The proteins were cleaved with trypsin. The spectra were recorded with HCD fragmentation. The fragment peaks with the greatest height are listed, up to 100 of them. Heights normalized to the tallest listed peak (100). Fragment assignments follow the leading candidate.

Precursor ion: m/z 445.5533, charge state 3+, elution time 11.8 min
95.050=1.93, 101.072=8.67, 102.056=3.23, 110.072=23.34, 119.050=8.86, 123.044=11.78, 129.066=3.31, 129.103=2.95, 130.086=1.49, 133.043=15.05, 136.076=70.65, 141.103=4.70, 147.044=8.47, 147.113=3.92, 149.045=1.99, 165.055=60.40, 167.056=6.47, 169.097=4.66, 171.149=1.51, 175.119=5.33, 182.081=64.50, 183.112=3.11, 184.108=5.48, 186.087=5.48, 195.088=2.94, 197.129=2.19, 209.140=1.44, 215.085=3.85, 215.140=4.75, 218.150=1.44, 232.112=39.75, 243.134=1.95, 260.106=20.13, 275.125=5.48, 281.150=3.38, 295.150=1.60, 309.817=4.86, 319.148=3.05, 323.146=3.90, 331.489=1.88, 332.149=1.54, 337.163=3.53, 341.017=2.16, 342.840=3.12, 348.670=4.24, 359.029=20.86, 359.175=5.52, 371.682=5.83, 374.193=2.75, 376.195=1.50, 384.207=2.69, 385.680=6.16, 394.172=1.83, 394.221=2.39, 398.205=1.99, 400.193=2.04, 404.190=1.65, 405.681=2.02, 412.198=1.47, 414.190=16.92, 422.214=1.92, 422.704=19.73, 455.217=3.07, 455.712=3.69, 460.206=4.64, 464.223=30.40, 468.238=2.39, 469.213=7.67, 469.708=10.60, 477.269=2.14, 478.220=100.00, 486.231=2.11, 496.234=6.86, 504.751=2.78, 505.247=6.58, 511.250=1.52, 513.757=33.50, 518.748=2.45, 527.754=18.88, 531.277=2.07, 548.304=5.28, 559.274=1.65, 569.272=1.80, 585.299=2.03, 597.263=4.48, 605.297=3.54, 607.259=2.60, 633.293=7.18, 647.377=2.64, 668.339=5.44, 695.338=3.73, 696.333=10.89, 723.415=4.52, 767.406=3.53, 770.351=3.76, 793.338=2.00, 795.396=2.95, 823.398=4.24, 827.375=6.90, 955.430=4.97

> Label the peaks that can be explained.
immonium Q (101.072); immonium H (110.072); a1 (133.043); immonium Y (136.076); y1 (182.081); internal-GQ (186.087); internal-HG (195.088); a2 (232.112); b2 (260.106); internal-HH (275.125); y2 (281.150); internal-HGQ (323.146); internal-HHG (332.149); b3 (359.175); internal-VHH (374.193); b6++ (385.680); b7++ (414.190); internal-HGQV (422.214); internal-HHGQ (460.206); a4 (468.238); b8-H2O++ (469.213); b8-NH3++ (469.708); b8++ (478.220); b4 (496.234); internal-VHHH (511.250); b9-H2O++ (518.748); b9++ (527.754); a5 (605.297); b5 (633.293); b6 (770.351); b7 (827.375); b8 (955.430)

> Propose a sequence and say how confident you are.
C[Carbamidomethyl]VVHHHGQVVY, probability 0.99